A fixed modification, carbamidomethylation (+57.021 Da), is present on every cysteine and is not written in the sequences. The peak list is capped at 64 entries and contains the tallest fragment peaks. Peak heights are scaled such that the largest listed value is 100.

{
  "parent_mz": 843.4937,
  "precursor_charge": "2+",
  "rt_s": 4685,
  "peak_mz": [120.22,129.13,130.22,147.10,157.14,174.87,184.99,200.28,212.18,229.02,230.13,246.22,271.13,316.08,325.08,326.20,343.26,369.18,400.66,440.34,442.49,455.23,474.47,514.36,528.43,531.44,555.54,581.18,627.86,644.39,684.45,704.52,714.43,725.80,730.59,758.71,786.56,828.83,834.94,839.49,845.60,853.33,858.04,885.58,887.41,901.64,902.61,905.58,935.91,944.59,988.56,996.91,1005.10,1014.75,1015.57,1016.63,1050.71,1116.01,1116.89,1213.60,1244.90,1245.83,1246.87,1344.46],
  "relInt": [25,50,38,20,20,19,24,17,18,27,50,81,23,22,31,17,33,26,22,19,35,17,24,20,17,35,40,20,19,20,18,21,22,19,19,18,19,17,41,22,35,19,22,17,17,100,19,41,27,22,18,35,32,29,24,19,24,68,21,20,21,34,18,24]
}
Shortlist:
* TKLVETLGTVLGLDAR [99%]
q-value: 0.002; From protein: Putative ATPase, MoxR-like protein (TK0001_4549, A0A2N9AUZ1); Location: 70-85; Order not shown by the fragments: T1-K2, G8-V10, L13-D14, A15-R16
Marked peaks: 157.14 = y1-H2O | 212.18 = b2-H2O | 230.13 = b2 | 246.22 = y2 | 343.26 = b3 | 442.49 = b4 | 474.47 = y4 | 514.36 = y5-NH3 | 531.44 = y5 | 644.39 = y6 | 834.94 = parent-H2O(2+) | 901.64 = y9 | 902.61 = y9+i | 1014.75 = y10 | 1116.01 = y11 | 1116.89 = y11+i | 1244.90 = y12

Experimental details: The analysed material came from Methylorubrum extorquens PA1. The sample: strain: PA1; material: bacterial cells. Protease for the digest: trypsin. Note that the data were acquired on Orbitrap Fusion with HCD fragmentation. MS2 resolution: low (0.5 m/z tolerance).